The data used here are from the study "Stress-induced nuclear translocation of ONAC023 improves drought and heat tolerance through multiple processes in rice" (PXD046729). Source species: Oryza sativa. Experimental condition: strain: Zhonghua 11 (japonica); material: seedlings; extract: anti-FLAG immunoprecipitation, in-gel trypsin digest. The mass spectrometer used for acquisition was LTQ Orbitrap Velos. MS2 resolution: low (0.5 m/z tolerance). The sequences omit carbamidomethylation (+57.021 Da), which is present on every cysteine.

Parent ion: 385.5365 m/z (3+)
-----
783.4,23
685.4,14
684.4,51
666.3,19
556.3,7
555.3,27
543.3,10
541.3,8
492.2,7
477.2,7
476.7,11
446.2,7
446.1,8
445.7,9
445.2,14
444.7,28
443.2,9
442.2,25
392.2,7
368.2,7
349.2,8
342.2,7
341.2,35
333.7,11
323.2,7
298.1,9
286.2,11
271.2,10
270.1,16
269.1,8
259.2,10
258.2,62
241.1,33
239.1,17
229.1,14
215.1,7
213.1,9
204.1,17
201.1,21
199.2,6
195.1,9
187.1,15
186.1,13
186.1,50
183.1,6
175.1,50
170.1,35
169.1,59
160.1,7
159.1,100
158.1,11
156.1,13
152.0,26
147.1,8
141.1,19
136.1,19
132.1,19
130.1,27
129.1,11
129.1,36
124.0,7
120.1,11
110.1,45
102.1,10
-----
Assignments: no assignments
Match: no peptide assigned
Neutral mass: 1153.588 Da